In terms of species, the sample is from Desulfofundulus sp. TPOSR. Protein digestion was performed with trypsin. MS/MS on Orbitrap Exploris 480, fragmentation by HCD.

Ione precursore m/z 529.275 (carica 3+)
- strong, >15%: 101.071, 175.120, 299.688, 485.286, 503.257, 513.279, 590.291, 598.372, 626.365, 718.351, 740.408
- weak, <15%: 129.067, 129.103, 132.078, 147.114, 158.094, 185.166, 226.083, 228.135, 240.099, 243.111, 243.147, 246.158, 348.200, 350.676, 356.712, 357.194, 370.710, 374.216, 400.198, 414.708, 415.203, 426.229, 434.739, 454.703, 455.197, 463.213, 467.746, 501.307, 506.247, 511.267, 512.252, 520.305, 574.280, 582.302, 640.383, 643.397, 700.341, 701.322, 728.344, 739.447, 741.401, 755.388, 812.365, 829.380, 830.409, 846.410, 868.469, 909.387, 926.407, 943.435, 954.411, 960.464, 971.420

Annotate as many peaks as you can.
175.120 = y1 +R; 246.158 = y2 +A; 374.216 = y3 +Q; 503.257 = y4 +E; 590.291 = y5 +S; 718.351 = y6 +Q; 846.410 = y7 +Q; 960.464 = y8 +N; 400.198 = b4; 513.279 = b5 +I; 626.365 = b6 +I; 740.408 = b7 +N; 370.710 = b7^2+; 868.469 = b8 +Q; 434.739 = b8^2+; 158.094 = y1-NH3; 357.194 = y3-NH3; 700.341 = y6-H2O; 701.322 = y6-NH3; 350.676 = y6-H2O^2+; 829.380 = y7-NH3; 414.708 = y7-H2O^2+; 943.435 = y8-NH3; 426.229 = b8-NH3^2+; 485.286 = a5; 598.372 = a6; 228.135 = internal IN; 243.111 = internal NQ; 101.071 = immonium Q

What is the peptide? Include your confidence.
#1 GREGIINQQSEQAR (confident, 99%)